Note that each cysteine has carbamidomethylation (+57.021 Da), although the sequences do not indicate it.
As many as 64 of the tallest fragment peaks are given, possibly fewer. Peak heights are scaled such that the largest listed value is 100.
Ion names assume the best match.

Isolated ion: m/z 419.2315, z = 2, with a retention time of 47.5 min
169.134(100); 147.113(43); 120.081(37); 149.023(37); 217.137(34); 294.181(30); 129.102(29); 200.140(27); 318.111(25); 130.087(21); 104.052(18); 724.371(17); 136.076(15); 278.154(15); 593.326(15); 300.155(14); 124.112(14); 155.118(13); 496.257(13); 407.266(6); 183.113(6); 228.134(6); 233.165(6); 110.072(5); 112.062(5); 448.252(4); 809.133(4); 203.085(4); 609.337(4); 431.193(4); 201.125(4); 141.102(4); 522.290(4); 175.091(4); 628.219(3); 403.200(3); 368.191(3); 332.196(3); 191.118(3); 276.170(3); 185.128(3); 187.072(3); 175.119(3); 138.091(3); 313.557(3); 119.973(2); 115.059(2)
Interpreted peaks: 147.113 is y1, 294.181 is y2, 407.266 is y3, 522.290 is y4, 593.326 is y5, 724.371 is y6, 431.193 is b4, 129.102 is y1-H2O, 130.087 is y1-NH3, 276.170 is y2-H2O, 217.137 is a2, 403.200 is a4, 300.155 is int. ADL, 318.111 is int. MAD, 104.052 is Imm-M, 120.081 is Imm-F
Possible peptides:
1. LMADLFK, 99%
Mods: none
Theoretical neutral mass: 836.4466 Da
Bond coverage: 6 of 6
Protein match: Uncharacterized protein (TPE_0320, S6A2M9)
Location: 1021-1027
Precursor neutral mass: 836.448 Da

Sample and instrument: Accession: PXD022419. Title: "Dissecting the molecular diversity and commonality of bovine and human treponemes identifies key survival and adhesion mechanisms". Proteins were subjected to digestion with trypsin. Source instrument: Q Exactive.